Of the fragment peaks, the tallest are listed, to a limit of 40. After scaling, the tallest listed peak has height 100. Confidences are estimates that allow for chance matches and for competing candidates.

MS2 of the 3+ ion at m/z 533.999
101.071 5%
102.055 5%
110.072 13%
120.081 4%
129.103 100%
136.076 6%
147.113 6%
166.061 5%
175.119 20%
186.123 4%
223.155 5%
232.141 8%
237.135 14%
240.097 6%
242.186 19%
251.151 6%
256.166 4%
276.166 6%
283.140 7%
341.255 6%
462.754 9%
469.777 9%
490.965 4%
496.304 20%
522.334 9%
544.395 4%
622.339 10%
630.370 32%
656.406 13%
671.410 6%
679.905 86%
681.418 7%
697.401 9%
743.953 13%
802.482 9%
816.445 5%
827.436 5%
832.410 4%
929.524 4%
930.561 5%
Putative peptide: LKVSELKEELKKR
Match confidence: confident
Modified residues: none | Molecular formula: C71H130N20O21 | Share of listed intensity explained: 46% | Cleavages seen: 7 of 12
Ions assigned: 175.119 y(1), 544.395 y(4), 802.482 y(6), 522.334 y(8)^2, 630.370 y(10)^2, 679.905 y(11)^2, 743.953 y(12)^2, 496.304 y(12)^3, 242.186 b(2), 341.255 b(3), 656.406 y(5)-17, 102.055 immonium E

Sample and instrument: Sample origin: Homo sapiens. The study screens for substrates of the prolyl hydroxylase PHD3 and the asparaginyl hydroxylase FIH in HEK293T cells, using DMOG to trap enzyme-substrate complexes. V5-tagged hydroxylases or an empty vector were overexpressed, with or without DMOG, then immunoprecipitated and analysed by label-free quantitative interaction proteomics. Sample details: strain: HEK293T; medium: DMEM with 10% fetal calf serum and 2 mM glutamine; method: Q Exactive, HCD, label-free. Protein cleavage by trypsin. The fragments were produced by HCD.